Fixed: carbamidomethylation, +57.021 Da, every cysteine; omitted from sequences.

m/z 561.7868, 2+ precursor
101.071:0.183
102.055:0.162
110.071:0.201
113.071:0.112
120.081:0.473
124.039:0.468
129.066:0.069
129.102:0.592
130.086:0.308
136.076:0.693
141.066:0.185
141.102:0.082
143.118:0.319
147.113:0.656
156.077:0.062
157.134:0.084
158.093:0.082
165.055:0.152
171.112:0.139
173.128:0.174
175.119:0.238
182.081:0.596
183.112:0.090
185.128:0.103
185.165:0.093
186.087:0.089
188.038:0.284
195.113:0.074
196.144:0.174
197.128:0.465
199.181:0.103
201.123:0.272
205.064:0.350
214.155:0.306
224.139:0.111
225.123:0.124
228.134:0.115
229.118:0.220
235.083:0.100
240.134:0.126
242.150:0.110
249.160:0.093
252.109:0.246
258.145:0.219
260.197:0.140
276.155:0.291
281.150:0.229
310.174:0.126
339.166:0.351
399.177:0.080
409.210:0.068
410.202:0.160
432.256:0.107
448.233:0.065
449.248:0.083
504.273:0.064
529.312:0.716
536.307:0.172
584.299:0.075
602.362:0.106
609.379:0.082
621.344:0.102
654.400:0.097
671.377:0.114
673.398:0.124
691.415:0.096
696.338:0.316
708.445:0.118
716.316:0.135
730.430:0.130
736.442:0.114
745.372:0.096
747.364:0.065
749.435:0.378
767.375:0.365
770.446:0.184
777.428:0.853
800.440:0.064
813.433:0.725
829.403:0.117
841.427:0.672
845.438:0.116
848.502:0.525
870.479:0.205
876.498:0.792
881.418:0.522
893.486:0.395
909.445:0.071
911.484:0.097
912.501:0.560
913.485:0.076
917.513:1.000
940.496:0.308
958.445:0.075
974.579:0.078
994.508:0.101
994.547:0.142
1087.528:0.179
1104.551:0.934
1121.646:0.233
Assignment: QLNACFLEK
Match probability: 99%
Precursor mass error: +4.6 ppm
Share of listed intensity explained: 24%
Cleavages seen: 7 of 8
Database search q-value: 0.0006
Fragment ions: y1 +K (147.113); y2 +E (276.155); y4 +FL (536.307); y5 +C (696.338); y6 +A (767.375); y7 +N (881.418); y8 +L (994.508); b2 +QL (242.150); y1-H2O (129.102); y1-NH3 (130.086); y2-H2O (258.145); b2-H2O (224.139); b2-NH3 (225.123); b3-NH3 (339.166); b4-NH3 (410.202); b6-H2O (716.316); b7-H2O (829.403); b8-H2O (958.445); a1 (101.071); a2 (214.155); imm E (102.055); imm F (120.081)

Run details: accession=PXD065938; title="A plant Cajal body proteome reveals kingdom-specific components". Organism: Nicotiana benthamiana. Sample conditions: material: leaf nuclear fractions and isolated Cajal bodies; extract: fluorescence-activated sorted nuclei and particles, crosslink reversed; method: label-free, Orbitrap Exploris 480, top20 HCD; pooled peak list. The protease used was trypsin. Note that fragments of known charge are reported as if singly charged.